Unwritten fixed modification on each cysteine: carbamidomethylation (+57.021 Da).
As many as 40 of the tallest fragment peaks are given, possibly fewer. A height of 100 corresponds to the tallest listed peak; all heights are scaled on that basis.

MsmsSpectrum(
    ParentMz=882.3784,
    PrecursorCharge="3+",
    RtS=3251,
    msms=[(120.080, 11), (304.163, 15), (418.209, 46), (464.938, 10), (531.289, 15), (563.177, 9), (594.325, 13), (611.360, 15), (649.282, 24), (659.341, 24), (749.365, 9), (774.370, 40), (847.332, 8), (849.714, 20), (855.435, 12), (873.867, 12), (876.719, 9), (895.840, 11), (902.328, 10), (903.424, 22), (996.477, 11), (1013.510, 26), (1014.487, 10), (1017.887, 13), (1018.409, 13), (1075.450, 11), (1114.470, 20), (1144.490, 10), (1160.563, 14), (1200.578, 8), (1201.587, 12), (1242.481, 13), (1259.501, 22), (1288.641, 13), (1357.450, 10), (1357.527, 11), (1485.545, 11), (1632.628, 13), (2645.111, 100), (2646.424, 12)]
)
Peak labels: y2 +ER = 304.163, y3 +N = 418.209, y4 +I = 531.289, y5 +Q = 659.341, y6 +D = 774.370, y7 +E = 903.424, y9 +GD = 1075.450, y10 +S[Phospho] = 1242.481, y12 +QD = 1485.545, y13 +F = 1632.628, y15 2+ +SA = 895.840, y17 2+ +PM[Oxidation] = 1017.887, b6 = 611.360, b8 +PM[Oxidation] = 855.435, b10 +SA = 1013.510, b11 +F = 1160.563, b12 +Q = 1288.641, y10-H3PO4 = 1144.490, y11-H3PO4 = 1259.501, b6-NH3 = 594.325, b10-NH3 = 996.477, p-H3PO4 3+ = 849.714, p-NH3 3+ = 876.719, p = 2645.111, immonium F = 120.080
Ranking: {"LVGINNPM[Oxidation]SAFQDS[Phospho]GDEDQINER": "98%"}
Modifications: oxidation on M8 and phosphorylation on S14 | Calculated monoisotopic mass: 2644.1112 Da | Intensity explained: 74% | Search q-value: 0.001 | Observed mass: 2644.113 Da | Peptide ends: one end was not made by the enzyme | Stretches of unproven order: L1-N6, P7-M8, S9-A10, G15-D16, E22-R23

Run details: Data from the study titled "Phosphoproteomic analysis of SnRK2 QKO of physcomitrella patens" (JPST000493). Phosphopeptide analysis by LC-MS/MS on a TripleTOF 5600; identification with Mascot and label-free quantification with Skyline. Conditions of this sample: organism: Physcomitrella patens. The proteins underwent trypsin digestion. Instrument = TripleTOF 5600.